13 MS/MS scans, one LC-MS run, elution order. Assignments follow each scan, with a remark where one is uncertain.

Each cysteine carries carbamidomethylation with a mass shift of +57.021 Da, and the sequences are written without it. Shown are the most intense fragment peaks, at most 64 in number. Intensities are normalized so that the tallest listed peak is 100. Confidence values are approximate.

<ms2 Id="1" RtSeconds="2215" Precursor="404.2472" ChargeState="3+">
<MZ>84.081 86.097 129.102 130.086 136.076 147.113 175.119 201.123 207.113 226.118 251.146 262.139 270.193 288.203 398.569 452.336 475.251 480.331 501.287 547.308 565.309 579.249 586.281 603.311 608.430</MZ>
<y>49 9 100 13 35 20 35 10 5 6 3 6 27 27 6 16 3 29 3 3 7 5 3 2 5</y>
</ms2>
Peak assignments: {"147.11": "y1", "262.14": "y2", "475.25": "y4", "603.31": "y5", "270.19": "b2", "480.33": "b4", "608.43": "b5", "129.10": "y1-H2O", "130.09": "y1-NH3", "586.28": "y5-NH3", "175.12": "b3-H2O++", "452.34": "a4", "398.57": "parent-NH3+++", "84.08": "immonium K-NH3", "86.10": "immonium L/I"}
Top candidate: RIPLKQNVDK
Confidence: 0.99
Next best: none
Precursor mass error: +0.3 ppm
Species: Pseudomonas putida
Order taken from the database: R1-I2, P3-L4, N7-V8

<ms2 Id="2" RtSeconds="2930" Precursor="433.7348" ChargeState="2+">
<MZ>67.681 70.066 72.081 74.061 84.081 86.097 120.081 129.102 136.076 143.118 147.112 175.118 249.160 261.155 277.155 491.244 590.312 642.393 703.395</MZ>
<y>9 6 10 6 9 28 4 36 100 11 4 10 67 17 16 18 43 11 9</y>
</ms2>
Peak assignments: {"147.11": "y1", "261.16": "y2", "491.24": "y4", "590.31": "y5", "703.40": "y6", "277.16": "b2", "129.10": "y1-H2O", "249.16": "a2", "72.08": "immonium V", "74.06": "immonium T", "84.08": "immonium K-NH3", "86.10": "immonium L/I", "136.08": "immonium Y"}
Top candidate: YLVTENK
Confidence: 0.99
Next best: none
Precursor mass error: +0.6 ppm
Species: Pseudomonas putida
Order taken from the database: T4-E5

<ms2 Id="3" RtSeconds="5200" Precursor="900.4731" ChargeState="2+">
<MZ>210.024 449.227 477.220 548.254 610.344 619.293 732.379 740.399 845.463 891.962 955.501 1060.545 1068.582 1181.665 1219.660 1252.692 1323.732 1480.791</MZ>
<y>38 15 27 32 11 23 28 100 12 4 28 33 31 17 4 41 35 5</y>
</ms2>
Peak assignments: {"740.40": "y8", "955.50": "y10", "1068.58": "y11", "1181.67": "y12", "1252.69": "y13", "1323.73": "y14", "477.22": "b6", "548.25": "b7", "619.29": "b8", "732.38": "b9", "845.46": "b10", "1060.55": "b12", "449.23": "a6", "891.96": "parent-NH3++"}
Top candidate: GGGPAHAAILSQPPGSVAGR
Confidence: 0.90
Next best: none
Precursor mass error: -6.8 ppm
Species: Pseudomonas putida
Order taken from the database: G1-H6, S11-Q12, P13-R20

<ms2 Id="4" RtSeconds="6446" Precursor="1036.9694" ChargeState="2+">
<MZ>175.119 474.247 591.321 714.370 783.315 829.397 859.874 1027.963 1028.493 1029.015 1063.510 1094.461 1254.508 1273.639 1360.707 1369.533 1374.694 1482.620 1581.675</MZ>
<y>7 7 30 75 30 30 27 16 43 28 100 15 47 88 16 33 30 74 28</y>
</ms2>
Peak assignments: {"175.12": "y1", "783.32": "y6", "1094.46": "y9", "1254.51": "y10", "1369.53": "y11", "1482.62": "y12", "1581.68": "y13", "859.87": "y14++", "591.32": "b6", "474.25": "b5-H2O", "1027.96": "parent-H2O++"}
Top candidate: TPGVHVIDCPVDYSENDR
Confidence: 0.90
Next best: none
Precursor mass error: -1.3 ppm
Species: Pseudomonas putida
Order taken from the database: T1-V4, P10-D12, Y13-D17

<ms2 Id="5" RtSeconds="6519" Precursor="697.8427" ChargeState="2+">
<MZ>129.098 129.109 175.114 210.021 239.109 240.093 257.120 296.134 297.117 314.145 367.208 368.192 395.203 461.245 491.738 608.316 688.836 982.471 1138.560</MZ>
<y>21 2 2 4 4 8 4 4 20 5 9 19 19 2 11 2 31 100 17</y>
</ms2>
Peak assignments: {"461.25": "y4", "608.32": "y5", "982.47": "y8", "491.74": "y8++", "1138.56": "y10", "314.15": "b3", "296.13": "b3-H2O", "297.12": "b3-NH3", "395.20": "b4-H2O", "688.84": "parent-H2O++", "368.19": "internal-GVPN"}
Top candidate: QQGVPNYFGTQR
Confidence: 0.90
Next best: none
Precursor mass error: -2.2 ppm
Species: Pseudomonas putida
Order taken from the database: P5-Y7, G9-R12

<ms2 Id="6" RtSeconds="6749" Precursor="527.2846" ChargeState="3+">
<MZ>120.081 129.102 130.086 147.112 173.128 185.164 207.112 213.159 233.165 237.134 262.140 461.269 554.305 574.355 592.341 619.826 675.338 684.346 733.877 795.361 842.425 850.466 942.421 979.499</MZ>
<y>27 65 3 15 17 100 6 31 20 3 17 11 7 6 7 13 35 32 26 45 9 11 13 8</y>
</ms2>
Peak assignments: {"147.11": "y1", "262.14": "y2", "461.27": "y4", "574.36": "y5", "850.47": "y7", "979.50": "y8", "554.31": "y9++", "619.83": "y10++", "684.35": "y11++", "733.88": "y12++", "213.16": "b2", "129.10": "y1-H2O", "130.09": "y1-NH3", "675.34": "y11-H2O++", "185.16": "a2", "120.08": "immonium F"}
Top candidate: LVEMKEFELAKDK
Confidence: 0.45
Next best: IVEMKEFELAKDK - 0.45
The I/L forms fit the peaks equally well.

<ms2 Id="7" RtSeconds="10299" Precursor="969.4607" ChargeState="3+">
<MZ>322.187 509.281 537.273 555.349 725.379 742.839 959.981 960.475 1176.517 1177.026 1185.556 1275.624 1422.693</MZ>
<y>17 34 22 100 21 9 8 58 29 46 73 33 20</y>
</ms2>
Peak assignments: {"555.35": "y5", "1275.62": "y11", "1422.69": "y12", "1185.56": "y20++", "537.27": "b5", "742.84": "b13++", "1176.52": "b20++", "1177.03": "y20-NH3++", "509.28": "a5"}
Top candidate: IAQSHPMGYSQFHFGYWGEQPPTLK
Confidence: 0.60
Next best: none

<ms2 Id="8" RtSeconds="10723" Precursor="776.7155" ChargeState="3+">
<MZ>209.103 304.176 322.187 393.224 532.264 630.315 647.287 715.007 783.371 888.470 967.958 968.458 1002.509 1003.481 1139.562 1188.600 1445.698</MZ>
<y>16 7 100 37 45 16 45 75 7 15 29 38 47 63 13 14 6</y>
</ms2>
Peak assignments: {"532.26": "y4", "647.29": "y5", "888.47": "y7", "1002.51": "y8", "1188.60": "y9", "630.32": "y10++", "1445.70": "y12", "967.96": "y16++", "1003.48": "y17++", "715.01": "y18+++", "322.19": "b3", "393.22": "b4", "783.37": "b7", "1139.56": "b11", "304.18": "b3-H2O", "209.10": "internal-HA", "968.46": "y16++ isotope"}
Top candidate: ALHAFDQVADAWNLKDGNWR picked at isotope +1
Confidence: 0.90
Next best: none
Order taken from the database: A1-L2, F5-Q7, A9-D10, L14-K15, G17-R20

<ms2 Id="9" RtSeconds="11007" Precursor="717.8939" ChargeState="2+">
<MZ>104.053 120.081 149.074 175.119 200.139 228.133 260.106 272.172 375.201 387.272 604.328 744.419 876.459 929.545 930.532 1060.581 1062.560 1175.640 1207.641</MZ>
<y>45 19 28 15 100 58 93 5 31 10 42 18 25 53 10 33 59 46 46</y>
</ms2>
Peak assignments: {"175.12": "y1", "387.27": "y3", "744.42": "y6", "929.55": "y8", "1060.58": "y9", "1207.64": "y10", "604.33": "y10++", "228.13": "b2", "375.20": "b3", "200.14": "a2", "104.05": "immonium M", "120.08": "immonium F"}
Top candidate: NIFMGKLEDVLR
Confidence: 0.99
Next best: none
Precursor mass error: +2.2 ppm
Species: Pseudomonas putida
Order taken from the database: N1-I2, G5-K6, L7-D9, V10-L11

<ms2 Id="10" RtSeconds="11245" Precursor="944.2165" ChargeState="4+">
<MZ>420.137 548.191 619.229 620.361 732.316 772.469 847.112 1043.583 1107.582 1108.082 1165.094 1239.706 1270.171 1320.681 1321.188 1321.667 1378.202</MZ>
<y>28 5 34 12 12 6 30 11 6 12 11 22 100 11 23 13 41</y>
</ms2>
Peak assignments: {"772.47": "y7", "1043.58": "y10", "1239.71": "y12", "620.36": "y12++", "1107.58": "y21++", "1165.09": "y22++", "1270.17": "y24++", "847.11": "y24+++", "1320.68": "y25++", "1378.20": "y26++", "420.14": "b3", "548.19": "b4", "619.23": "b5", "732.32": "b6", "1108.08": "y21++ isotope", "1321.19": "y25++ isotope"}
Top candidate: CMQQALSTVDTPIDYLNTHGTSTPVGDVAEIKGVR
Confidence: 0.90
Next best: none
Precursor mass error: -0.8 ppm
Species: Pseudomonas putida
Order taken from the database: C1-Q3, S7-V9, P12-I13, Y15-T23, P24-V25, G26-V28, A29-R35

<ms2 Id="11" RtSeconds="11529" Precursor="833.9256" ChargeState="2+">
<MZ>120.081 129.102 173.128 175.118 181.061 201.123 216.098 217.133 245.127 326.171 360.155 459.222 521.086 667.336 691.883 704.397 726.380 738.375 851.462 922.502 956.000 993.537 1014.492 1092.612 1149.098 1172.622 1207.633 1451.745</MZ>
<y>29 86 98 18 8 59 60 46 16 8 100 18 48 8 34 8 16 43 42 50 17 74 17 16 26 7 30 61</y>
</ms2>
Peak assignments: {"667.34": "y6", "738.38": "y7", "851.46": "y8", "922.50": "y9", "993.54": "y10", "1092.61": "y11", "1207.63": "y12", "1451.75": "y14", "726.38": "y14++", "216.10": "b2", "129.10": "y1-H2O", "217.13": "internal-PF-CO", "245.13": "internal-PF", "360.16": "internal-PFD", "459.22": "internal-PFDV", "120.08": "immonium F"}
Top candidate: SQPFDVAALAATYANK
Confidence: 0.99
Next best: none
Precursor mass error: +0.2 ppm
Species: Pseudomonas putida
Order taken from the database: S1-Q2, P3-F4, A11-K16

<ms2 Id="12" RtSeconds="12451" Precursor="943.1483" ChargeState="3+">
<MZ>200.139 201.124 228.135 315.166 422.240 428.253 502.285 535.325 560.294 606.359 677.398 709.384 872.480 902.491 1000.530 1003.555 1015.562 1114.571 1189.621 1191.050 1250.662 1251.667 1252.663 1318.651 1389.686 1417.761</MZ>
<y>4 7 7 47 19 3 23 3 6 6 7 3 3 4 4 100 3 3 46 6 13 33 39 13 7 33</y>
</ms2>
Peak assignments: {"422.24": "y4", "535.33": "y5", "606.36": "y6", "677.40": "y7", "1003.56": "y10", "502.29": "y10++", "1189.62": "y12", "1318.65": "y13", "1389.69": "y14", "1114.57": "y22++", "201.12": "b2", "315.17": "b3", "428.25": "b4", "200.14": "y2-H2O", "228.14": "internal-IN"}
Top candidate: SINIDGPPLQAAFNAEGEPTQAALGFAK
Confidence: 0.90
Next best: none
Precursor mass error: +1.5 ppm
Species: Pseudomonas putida
Order taken from the database: S1-I2, D5-G6, P7-N14, G17-E18, P19-Q21, G25-K28

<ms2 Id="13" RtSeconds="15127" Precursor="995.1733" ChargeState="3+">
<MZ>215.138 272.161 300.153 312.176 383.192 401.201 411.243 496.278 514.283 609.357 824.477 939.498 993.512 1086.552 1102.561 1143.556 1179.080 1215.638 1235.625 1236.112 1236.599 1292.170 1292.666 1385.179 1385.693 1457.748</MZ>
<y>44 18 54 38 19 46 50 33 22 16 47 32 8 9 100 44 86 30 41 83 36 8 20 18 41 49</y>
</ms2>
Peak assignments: {"312.18": "y2", "411.24": "y3", "824.48": "y7", "939.50": "y8", "1102.56": "y9", "1215.64": "y10", "1457.75": "y12", "1143.56": "y20++", "1179.08": "y21++", "1235.63": "y22++", "1292.17": "y23++", "1385.18": "y25++", "215.14": "b2", "272.16": "b3", "401.20": "b4", "514.28": "b5", "383.19": "b4-H2O", "496.28": "b5-H2O", "609.36": "b6-H2O", "300.15": "internal-LGE", "1292.67": "y23++ isotope", "1385.69": "y25++ isotope"}
Top candidate: TLGELLADDAGQQTLNQIYDSLNVVHR
Confidence: 0.99
Next best: none
Precursor mass error: -2.2 ppm
Species: Pseudomonas putida
Order taken from the database: T1-L2, D8-L15, N16-Q17, S21-V24, H26-R27

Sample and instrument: The sample originates from Pseudomonas putida KT2440. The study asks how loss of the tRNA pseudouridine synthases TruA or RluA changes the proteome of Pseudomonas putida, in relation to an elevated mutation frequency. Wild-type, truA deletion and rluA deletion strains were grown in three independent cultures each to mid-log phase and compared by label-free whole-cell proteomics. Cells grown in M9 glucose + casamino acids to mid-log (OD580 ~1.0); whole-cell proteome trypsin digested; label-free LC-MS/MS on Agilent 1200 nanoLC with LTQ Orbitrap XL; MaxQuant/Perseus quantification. Sample details: strain: PaW85 (KT2440 isogenic); material: whole cells; genotype: wild type; medium: M9 glucose + casamino acids; time: mid-log phase. Proteins were proteolysed with trypsin. Acquisition instrument: LTQ Orbitrap XL.